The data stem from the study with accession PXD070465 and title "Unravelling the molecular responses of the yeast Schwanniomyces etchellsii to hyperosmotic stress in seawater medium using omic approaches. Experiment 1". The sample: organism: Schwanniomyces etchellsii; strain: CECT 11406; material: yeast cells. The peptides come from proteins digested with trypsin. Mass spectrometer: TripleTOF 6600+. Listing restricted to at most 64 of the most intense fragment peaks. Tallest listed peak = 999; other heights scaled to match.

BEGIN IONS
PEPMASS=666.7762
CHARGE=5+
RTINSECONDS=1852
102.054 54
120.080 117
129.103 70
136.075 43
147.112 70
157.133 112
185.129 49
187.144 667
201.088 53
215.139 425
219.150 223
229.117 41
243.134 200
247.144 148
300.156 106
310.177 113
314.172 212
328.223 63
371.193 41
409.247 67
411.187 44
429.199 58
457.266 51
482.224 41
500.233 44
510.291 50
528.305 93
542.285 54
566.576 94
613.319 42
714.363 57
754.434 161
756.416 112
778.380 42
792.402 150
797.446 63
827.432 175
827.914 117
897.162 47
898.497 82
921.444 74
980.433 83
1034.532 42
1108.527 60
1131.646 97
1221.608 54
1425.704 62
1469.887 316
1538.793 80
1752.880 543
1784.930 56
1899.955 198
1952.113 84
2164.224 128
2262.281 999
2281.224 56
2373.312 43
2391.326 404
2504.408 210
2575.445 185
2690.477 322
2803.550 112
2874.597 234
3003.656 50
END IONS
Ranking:
- TLLEAIDAIEPPQRPTDKPLRLPLQDVYK [secure]
Calculated mass: 3328.8395 Da
Intensity explained: 36%
Backbone bonds with an ion: 14 of 28
Fragment ions:
m/z 102.054: immonium E
m/z 129.103: y1-H2O
m/z 136.075: immonium Y
m/z 147.112: y1
m/z 187.144: a2
m/z 215.139: b2
m/z 300.156: internal AID
m/z 310.177: y2
m/z 314.172: internal LEA
m/z 328.223: b3
m/z 371.193: internal AIDA
m/z 409.247: y3
m/z 429.199: internal EAID
m/z 457.266: b4
m/z 510.291: b5-H2O
m/z 528.305: b5
m/z 754.434: y19^3+
m/z 756.416: b7
m/z 797.446: y20^3+
m/z 897.162: y23^3+
m/z 1131.646: y9
m/z 1469.887: y12
m/z 2164.224: y18
m/z 2373.312: y20-NH3
m/z 3003.656: b27-NH3